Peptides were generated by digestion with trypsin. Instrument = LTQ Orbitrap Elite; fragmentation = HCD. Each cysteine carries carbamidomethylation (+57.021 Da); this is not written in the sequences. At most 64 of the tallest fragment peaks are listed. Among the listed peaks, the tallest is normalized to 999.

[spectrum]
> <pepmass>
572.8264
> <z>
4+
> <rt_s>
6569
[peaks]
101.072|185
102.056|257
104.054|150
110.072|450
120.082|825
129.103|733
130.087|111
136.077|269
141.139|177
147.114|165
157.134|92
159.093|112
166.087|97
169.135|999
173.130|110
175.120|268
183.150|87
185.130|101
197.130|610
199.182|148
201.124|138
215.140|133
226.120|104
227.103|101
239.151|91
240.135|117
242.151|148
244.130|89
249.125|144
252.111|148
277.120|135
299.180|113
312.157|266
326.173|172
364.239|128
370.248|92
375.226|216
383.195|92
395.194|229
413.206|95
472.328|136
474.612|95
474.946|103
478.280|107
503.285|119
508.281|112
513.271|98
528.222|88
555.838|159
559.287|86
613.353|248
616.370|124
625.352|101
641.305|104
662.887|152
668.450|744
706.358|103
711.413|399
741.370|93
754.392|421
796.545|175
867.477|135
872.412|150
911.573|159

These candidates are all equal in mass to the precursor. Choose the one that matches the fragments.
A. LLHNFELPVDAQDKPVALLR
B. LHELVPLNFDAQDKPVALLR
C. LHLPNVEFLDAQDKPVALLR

A fits best. Count the b and y ions that match: 15 for A, 7 for B and 8 for C.

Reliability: near certain
Peak labels: 175.120 -> y1+ | 472.328 -> y4+ | 668.450 -> y6+ | 796.545 -> y7+ | 911.573 -> y8+ | 555.838 -> y10++ | 613.353 -> y11++ | 662.887 -> y12++ | 711.413 -> y13++ | 474.612 -> y13+++ | 364.239 -> b3+ | 478.280 -> b4+ | 625.352 -> b5+ | 754.392 -> b6+ | 867.477 -> b7+ | 199.182 -> a2+ | 312.157 -> int. PVD | 383.195 -> int. PVDA | 528.222 -> int. HNFE | 101.072 -> Q immonium | 102.056 -> E immonium | 110.072 -> H immonium | 120.082 -> F immonium | 474.946 -> y13+++ isotope